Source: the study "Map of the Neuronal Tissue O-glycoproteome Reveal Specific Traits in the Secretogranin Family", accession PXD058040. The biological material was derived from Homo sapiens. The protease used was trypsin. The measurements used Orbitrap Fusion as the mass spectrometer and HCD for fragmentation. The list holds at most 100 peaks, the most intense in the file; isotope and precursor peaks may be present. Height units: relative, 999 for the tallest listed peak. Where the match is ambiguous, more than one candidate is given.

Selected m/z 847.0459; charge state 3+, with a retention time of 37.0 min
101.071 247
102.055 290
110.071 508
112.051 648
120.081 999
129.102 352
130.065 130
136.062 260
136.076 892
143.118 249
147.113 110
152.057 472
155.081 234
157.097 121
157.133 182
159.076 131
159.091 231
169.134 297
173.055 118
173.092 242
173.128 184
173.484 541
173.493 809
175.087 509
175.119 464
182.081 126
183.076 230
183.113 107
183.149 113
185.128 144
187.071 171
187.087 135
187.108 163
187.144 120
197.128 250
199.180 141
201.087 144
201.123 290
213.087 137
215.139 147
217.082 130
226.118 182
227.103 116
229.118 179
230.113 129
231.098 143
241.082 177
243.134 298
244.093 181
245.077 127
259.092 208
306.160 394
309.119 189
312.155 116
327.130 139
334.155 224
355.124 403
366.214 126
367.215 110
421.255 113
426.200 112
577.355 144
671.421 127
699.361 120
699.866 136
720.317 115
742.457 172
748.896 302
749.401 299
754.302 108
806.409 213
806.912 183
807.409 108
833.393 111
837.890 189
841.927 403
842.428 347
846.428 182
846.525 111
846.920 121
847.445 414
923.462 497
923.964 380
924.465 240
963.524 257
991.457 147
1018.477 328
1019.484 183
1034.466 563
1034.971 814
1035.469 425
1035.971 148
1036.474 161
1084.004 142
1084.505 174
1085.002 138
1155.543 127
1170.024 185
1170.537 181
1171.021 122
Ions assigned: y1 (175.119); y3 (421.255); y9 (963.524); y12++ (699.361); y13++ (748.896); y14++ (806.409); y15++ (841.927); y16++ (923.462); y17++ (1034.466); y18++ (1084.004); y20++ (1170.024); b2 (201.087); b2-H2O (183.076); b4-H2O (355.124); a1 (102.055); a2 (173.092); a3 (230.113); internal-AGD (244.093); immonium F (120.081); immonium Y (136.076); y12++ isotope (699.866); y13++ isotope (749.401); y14++ isotope (806.912); y14++ 2nd isotope (807.409); y15++ isotope (842.428); y16++ isotope (923.964); y16++ 2nd isotope (924.465); y17++ isotope (1034.971); y17++ 2nd isotope (1035.469); y17++ 3rd isotope (1035.971); y18++ isotope (1084.505); y18++ 2nd isotope (1085.002)
Rank 1: EAGDVC(cys)YADVYRDGTGVVEFVR
Estimated confidence: 0.90
Alternatives: nothing close
Modified residues: cysteinylation on C6; Theoretical neutral mass: 2538.1155 Da; Mass error: +0.1 ppm; Explained intensity: 41%; Backbone bonds with an ion: 11 of 21; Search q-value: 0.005; Protein: Serine/arginine-rich splicing factor 1 (SRSF1, Q07955); Measured neutral mass: 2538.116 Da; Residues the ladder does not order: E1-A2, G3-D4, Y11-D13, G14-E19, F20-V21